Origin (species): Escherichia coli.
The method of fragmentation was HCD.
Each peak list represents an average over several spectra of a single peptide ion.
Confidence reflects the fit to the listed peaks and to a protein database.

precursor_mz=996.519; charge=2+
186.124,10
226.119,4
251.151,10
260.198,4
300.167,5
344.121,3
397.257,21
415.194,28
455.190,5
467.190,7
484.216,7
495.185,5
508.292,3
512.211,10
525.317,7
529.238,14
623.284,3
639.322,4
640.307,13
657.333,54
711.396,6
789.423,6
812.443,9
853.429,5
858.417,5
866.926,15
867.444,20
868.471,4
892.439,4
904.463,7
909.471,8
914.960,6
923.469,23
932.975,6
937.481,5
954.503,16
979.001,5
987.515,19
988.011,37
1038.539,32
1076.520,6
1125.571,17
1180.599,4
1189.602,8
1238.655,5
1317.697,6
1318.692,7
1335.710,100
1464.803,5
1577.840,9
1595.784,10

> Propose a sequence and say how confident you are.
GKNDNKPLSPETWQHLK [almost certain]

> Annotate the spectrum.
1335.710: y11 | 657.333: b6 | 988.011: precursor-NH3^2 | 1038.539: y8 | 415.194: b4 | 923.469: b16^2 | 397.257: y3 | 987.515: precursor-H2O^2 | 1125.571: y9 | 954.503: b9 | 866.926: b15^2 | 529.238: b5 | 640.307: b6-NH3 | 512.211: b5-NH3 | 1595.784: b14 | 251.151: HL internal | 186.124: b2 | 1577.840: y13 | 812.443: y6 | 525.317: y4 | 1318.692: y11-NH3 | 914.960: b16-NH3^2 | 1317.697: y11-H2O | 789.423: y13^2 | 711.396: y5 | 858.417: b15-NH3^2 | 300.167: b3 | 937.481: b9-NH3 | 1238.655: y10 | 1180.599: b11 | 260.198: y2 | 639.322: b6-H2O | 508.292: y4-NH3 | 344.121: NDN internal

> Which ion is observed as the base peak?
The identity of the m/z 1335.710 peak is y11: the last 11 residues (PLSPETWQHLK), charge 1+.

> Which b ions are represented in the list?
b2, b3, b4, b5, b6, b9, b11, b14, b15 and b16.

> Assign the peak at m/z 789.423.
What appears at m/z 789.423 is y13^2, namely the last 13 residues (NKPLSPETWQHLK), charge 2+.